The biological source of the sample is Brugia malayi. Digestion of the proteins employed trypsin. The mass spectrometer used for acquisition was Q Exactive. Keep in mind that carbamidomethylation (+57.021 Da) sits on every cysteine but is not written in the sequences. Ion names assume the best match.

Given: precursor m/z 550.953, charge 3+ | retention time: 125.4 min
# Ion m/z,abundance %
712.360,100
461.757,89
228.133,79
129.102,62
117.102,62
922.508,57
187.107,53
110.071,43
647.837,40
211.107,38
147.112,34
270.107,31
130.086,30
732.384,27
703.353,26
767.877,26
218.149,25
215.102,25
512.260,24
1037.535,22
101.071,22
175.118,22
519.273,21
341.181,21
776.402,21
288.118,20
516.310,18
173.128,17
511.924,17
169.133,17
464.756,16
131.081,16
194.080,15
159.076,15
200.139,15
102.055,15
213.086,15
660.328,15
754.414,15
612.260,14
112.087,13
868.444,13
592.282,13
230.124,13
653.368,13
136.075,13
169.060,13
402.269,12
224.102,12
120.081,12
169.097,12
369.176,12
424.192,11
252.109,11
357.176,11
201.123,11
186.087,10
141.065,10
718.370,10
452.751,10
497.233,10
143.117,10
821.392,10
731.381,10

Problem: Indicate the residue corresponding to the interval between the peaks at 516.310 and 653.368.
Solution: The interval measures 137.058 and matches histidine (H), residue mass 137.059.

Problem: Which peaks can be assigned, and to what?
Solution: y1 +K = 147.112; y2 +A = 218.149; y4 +AL = 402.269; y5 +N = 516.310; y6 +H = 653.368; y7 +T = 754.414; y9 +PA = 922.508; y9(2+) = 461.757; y10 +D = 1037.535; y10(2+) = 519.273; y13(2+) +GTV = 647.837; y14(2+) +E = 712.360; b2 +VQ = 228.133; b3 +E = 357.176; y1-H2O = 129.102; y1-NH3 = 130.086; y2-NH3 = 201.123; y9-H2O(2+) = 452.751; y14-H2O(2+) = 703.353; y15-NH3(2+) = 767.877; b2-NH3 = 211.107; b5-H2O = 497.233; a2 = 200.139; GT-CO internal = 131.081; GT-H2O internal = 141.065; GT internal = 159.076; PA internal = 169.097; NA internal = 186.087; VD-CO internal = 187.107; DP internal = 213.086; VD internal = 215.102; HN internal = 252.109; EGT-H2O internal = 270.107; EGT internal = 288.118; ATHN internal = 424.192; PATHNA internal = 592.282; immonium Q = 101.071; immonium E = 102.055; immonium H = 110.071

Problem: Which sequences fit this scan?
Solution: {"VQEGTVDPATHNALAK": 0.99}

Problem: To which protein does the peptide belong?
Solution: Clathrin heavy chain (bma-chc-1, A0A0H5SLM6), residues 868 to 883.

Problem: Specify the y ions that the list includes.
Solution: y1, y2, y4, y5, y6, y7, y9, y10, y13 and y14.

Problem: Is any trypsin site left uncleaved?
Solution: None were missed.

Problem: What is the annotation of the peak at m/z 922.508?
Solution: Ion: y9. m/z: 922.508. Corresponds to the last 9 residues (PATHNALAK), charge 1+.